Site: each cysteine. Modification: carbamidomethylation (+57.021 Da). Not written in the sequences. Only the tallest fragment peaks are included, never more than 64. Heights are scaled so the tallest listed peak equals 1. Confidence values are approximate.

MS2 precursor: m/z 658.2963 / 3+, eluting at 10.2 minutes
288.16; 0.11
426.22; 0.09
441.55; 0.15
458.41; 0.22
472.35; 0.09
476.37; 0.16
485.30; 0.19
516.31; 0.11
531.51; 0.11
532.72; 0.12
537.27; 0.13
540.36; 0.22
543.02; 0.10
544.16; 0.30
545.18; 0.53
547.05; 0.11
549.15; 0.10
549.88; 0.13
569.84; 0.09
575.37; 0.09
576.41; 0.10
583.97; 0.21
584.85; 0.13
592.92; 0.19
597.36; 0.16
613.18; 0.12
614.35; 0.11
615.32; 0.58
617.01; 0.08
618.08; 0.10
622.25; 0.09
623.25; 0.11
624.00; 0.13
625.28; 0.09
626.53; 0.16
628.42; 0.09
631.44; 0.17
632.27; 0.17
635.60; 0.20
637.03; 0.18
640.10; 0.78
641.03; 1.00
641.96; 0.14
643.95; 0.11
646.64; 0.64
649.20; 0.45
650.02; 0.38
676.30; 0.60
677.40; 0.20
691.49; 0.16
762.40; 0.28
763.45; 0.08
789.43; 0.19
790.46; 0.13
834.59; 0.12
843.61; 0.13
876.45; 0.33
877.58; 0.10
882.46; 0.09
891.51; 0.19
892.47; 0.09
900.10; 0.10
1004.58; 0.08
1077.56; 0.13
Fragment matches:
y2: 288.16
y4: 516.31
y5: 676.30
y6: 789.43
y7: 876.45
y8: 1004.58
b8: 882.46
b9 2+: 485.30
b10 2+: 549.15
b11 2+: 592.92
b12 2+: 649.20
b15 2+: 843.61
b16 2+: 900.10
y5 iso1: 677.40
y7 iso1: 877.58
Ranked matches:
1. DDNQHSNASQSLCDIIR | 99%
Explained intensity: 23%
Backbone bonds with an ion: 8 of 16
Source protein: Serine/threonine-protein phosphatase 6 regulatory subunit 1 (Ppp6r1, Q7TSI3)
Protein's organism: Mus musculus
Neutral mass: 1971.867 Da

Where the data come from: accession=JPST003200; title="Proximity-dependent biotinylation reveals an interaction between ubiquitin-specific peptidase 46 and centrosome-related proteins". The sample originates from Mus musculus. The sample: strain: Neuro2a; material: cells; treatment: biotin; extract: streptavidin pull-down, SDS-PAGE gel slice, in-gel trypsin digest; method: nanoLC C18, LTQ-Orbitrap Velos Pro, data-dependent CID. The digest was prepared with trypsin. Fragments were measured at unit resolution, so match them within 0.5 m/z.